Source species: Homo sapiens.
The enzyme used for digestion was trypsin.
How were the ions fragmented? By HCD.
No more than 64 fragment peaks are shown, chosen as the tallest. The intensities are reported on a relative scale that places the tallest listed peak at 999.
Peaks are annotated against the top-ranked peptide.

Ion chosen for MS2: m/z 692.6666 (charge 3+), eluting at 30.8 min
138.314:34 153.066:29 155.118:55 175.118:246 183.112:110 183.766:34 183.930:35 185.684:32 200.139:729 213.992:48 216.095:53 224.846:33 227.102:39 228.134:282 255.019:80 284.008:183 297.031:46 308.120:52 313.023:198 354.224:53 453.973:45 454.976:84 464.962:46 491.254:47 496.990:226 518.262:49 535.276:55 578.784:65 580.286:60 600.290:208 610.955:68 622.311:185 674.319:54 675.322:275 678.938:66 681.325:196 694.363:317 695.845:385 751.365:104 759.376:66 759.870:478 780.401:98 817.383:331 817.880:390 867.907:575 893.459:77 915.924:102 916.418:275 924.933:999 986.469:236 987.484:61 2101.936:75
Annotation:
y17(2+): 924.933
a2: 200.139
y16(2+): 867.907
y14(2+): 759.870
y15(2+) isotope: 817.880
y13(2+): 695.845
y15(2+): 817.383
b2: 228.134
y17-NH3(2+): 916.418
y1: 175.118
y12(2+): 622.311
y14-NH3(2+): 751.365
y17-H2O(2+): 915.924
y10(2+): 535.276
int NT: 216.095
Ranked matches:
  NLNTDQFSSGAQAPN(deam)AQRR | 0.40
  NLNTDQFSSGAQ(deam)APNAQRR | 0.30
  NLNTDQFSSGAQAPNAQ(deam)RR | 0.25
From protein: Grainyhead-like protein 1 homolog (GRHL1, Q9NZI5)
Species: Homo sapiens